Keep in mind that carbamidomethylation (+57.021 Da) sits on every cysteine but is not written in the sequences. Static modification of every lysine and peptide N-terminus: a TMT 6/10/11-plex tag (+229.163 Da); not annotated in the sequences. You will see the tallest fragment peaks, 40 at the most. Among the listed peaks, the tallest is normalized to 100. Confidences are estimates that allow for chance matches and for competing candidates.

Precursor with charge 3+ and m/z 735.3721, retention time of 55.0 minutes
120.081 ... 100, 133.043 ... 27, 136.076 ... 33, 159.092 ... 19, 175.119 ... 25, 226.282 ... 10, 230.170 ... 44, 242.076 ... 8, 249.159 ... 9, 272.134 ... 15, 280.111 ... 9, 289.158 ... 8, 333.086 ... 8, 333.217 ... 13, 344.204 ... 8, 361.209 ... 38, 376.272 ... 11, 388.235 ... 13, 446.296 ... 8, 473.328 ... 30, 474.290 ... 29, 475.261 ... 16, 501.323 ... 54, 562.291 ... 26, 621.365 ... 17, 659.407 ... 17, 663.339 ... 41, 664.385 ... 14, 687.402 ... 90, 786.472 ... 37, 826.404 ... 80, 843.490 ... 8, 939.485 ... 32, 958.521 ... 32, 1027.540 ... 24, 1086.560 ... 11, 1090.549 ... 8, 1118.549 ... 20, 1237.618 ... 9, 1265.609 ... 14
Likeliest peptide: TGLWVGDCFIYTSSVNR
Conf.: 99%
Modifications: only the fixed ones | Chemical formula: C96[13C]4H151N24[15N]O29S | Precursor mass error: +0.4 ppm | Cleavages seen: 14 of 16 | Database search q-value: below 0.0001 | Protein: Coatomer subunit beta' (COPB2, P35606) | Observed mass: 2203.094 Da | Stretches of unproven order: T1-G2, S14-V15
Interpreted peaks:
- immonium F, 120.081
- b4, 687.402
- y7, 826.404
- b3, 501.323
- intact tag, 230.170
- y6, 663.339
- b5, 786.472
- immonium Y, 136.076
- b7, 958.521
- y8, 939.485
- a3, 473.328
- immonium C(cam), 133.043
- y5, 562.291
- y1, 175.119
- b8, 1118.549
- immonium W, 159.092
- a4, 659.407
- y4, 475.261
- y2-NH3, 272.134
- b9, 1265.609
- b2, 388.235
- y9, 1086.560
- a9, 1237.618
- y2, 289.158
- int GDC, 333.086
- b6, 843.490
- a8, 1090.549

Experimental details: Biological source: Homo sapiens. Experimental condition: strain: SaOS-2; material: osteosarcoma cells; tmt mix: MST4 overexpression and empty vector control, three replicates each. Enzymatic digestion was performed using trypsin. Instrument and fragmentation method: Orbitrap Fusion, HCD.